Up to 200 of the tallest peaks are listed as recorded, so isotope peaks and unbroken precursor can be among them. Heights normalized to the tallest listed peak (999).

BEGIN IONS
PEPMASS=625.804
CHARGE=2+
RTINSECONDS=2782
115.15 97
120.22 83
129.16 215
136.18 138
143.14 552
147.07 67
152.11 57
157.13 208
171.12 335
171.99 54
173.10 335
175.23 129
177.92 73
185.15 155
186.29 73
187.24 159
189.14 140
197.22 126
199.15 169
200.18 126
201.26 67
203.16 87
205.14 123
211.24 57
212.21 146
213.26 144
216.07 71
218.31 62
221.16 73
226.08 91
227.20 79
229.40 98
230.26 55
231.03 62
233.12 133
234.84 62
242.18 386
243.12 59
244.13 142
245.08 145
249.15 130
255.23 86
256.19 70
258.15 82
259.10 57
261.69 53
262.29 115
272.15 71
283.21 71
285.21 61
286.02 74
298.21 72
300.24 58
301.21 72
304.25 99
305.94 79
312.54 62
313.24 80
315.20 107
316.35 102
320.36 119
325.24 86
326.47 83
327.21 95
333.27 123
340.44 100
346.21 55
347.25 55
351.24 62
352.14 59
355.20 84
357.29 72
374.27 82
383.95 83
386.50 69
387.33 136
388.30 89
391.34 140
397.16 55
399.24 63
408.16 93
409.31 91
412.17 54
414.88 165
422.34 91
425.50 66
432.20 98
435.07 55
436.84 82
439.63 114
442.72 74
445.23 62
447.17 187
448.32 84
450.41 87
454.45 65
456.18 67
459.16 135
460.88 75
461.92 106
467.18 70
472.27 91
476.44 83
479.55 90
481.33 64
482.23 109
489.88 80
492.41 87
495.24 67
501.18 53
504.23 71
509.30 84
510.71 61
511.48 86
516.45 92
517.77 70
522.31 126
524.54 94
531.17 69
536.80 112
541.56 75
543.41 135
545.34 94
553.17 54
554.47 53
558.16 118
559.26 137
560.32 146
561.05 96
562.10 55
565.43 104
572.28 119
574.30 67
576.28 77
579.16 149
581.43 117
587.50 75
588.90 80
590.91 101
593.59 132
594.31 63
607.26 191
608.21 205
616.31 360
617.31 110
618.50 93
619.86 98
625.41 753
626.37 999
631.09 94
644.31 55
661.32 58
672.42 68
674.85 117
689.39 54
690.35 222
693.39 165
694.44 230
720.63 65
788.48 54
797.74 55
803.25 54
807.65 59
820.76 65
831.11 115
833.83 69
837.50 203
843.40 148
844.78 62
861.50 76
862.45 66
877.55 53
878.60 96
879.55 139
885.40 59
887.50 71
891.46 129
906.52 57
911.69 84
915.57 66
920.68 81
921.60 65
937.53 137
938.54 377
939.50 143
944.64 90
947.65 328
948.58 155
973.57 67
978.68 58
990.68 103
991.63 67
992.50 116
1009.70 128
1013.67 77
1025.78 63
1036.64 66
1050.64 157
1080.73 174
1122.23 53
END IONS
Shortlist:
* GLAATFGGEGGGEK (prob. 99%)
Mods: none
Intensity explained: 15%
Cleavages seen: 10 of 13
Protein match: Haem-binding domain-containing protein (DR_1439, Q9RUE7)
Peak assignments: F immonium 120.22; y_1-H2O 129.16; a_2 143.14; y_1 147.07; b_2 171.12; b_3 242.18; b_4 313.24; y_3 333.27; y_5 447.17; b_6-H2O 543.41; y_6 576.28; y_8 690.35; y_9 837.50; b_10 861.50; y_10 938.54; y_10 13C 939.50; y_12 1080.73

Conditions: The protease here was trypsin. MS/MS fragmentation: HCD. The fragment scans are low resolution (about ±0.5 m/z).